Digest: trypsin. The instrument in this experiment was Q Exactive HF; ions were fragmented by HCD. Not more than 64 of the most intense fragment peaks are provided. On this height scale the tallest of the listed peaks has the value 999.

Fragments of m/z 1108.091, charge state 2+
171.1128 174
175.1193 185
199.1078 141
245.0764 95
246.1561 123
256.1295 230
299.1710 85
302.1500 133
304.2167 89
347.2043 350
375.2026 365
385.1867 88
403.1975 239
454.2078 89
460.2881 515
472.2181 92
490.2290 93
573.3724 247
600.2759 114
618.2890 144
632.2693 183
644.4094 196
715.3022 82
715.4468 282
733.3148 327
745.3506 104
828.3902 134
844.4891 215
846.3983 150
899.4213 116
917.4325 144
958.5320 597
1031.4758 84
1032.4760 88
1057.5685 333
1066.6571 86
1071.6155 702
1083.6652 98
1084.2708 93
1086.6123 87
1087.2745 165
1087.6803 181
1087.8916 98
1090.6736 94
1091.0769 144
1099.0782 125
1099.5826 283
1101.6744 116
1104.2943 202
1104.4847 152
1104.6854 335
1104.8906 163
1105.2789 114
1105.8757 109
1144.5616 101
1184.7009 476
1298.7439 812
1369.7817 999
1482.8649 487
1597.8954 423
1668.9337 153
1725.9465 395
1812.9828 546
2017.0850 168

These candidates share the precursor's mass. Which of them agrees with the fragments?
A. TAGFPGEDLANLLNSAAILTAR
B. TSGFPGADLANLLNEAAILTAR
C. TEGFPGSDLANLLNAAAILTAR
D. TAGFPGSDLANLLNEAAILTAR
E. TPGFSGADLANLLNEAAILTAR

Choice E, TPGFSGADLANLLNEAAILTAR. Looking at matched b and y ions, we get 8 for A, 25 for B, 8 for C, 22 for D and 30 for E.

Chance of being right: 99%
Ion assignments:
y13 1369.78
y12 1298.74
y10 1071.62
y9 958.53
y18 1812.98
y4 460.29
y14 1482.86
y11 1184.70
y15 1597.90
y17 1725.95
a4 375.20
y3 347.20
y21(2+) 1057.57
b8 733.31
prec-NH3(2+) 1099.58
y7 715.45
y5 573.37
b4 403.20
b3 256.13
y8 844.49
y6 644.41
y1 175.12
a2 171.11
y20 2017.09
y16 1668.93
b9 846.40
b7 618.29
b10 917.43
b2 199.11
b9-H2O 828.39
internal PGF 302.15
prec-H2O(2+) 1099.08
y2 246.16
b10-H2O 899.42
b7-H2O 600.28
b12 1144.56
b5 490.23
b5-H2O 472.22
b4-H2O 385.19
b11 iso1 1032.48
internal LAN 299.17
b11 1031.48
b8-H2O 715.30